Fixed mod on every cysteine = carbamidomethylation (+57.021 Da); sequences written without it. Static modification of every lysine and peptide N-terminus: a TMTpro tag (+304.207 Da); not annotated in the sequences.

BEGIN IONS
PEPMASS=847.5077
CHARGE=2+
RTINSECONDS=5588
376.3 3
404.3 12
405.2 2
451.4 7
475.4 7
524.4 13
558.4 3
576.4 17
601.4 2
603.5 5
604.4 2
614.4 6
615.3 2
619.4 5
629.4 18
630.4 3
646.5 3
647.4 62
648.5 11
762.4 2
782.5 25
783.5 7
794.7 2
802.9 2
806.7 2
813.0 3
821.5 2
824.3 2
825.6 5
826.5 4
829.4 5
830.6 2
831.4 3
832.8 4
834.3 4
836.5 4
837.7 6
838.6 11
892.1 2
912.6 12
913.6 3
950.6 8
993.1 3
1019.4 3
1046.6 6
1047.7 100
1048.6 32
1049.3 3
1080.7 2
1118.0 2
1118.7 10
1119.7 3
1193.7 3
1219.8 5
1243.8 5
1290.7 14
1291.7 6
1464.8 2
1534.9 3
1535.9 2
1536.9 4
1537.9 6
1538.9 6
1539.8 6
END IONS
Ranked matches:
1) VATAPPAPAYK	0.99
Modifications: only the fixed ones
Chemical formula: C67[13C]14H130N14[15N]4O20
Error: -3.0 ppm
Bond coverage: 8 of 10
Species: Homo sapiens
Neutral mass: 1693.001 Da
Peak identities: y1 at 451.4; y2 at 614.4; y4 at 782.5; y6 at 950.6; y7 at 1047.7; y7^2 at 524.4; y8 at 1118.7; y9 at 1219.8; y10 at 1290.7; b1 at 404.3; b2 at 475.4; b3 at 576.4; b4 at 647.4; b7 at 912.6; b9 at 1080.7; b10 at 1243.8; y5-NH3 at 836.5; b3-H2O at 558.4; b4-H2O at 629.4; a1 at 376.3; a4 at 619.4; p-H2O^2 at 838.6; b1+i at 405.2; y2+i at 615.3; b4+i at 648.5; y4+i at 783.5; b7+i at 913.6; y7+i at 1048.6; y8+i at 1119.7; y10+i at 1291.7

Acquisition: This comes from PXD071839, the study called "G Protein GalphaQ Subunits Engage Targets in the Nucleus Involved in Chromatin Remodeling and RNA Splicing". Organism(s): Homo sapiens. The sample: strain: HEK293A; material: cells; extract: streptavidin pulldown of biotinylated proteins; multiplexed conditions: Galphaq(Q209L)-TurboID, Galphaq(wild type)-TurboID, TurboID-CaaX control. Enzyme: trypsin. The measurements used Orbitrap Fusion as the mass spectrometer and CID for fragmentation. Fragments were measured at unit resolution, so match them within 0.5 m/z.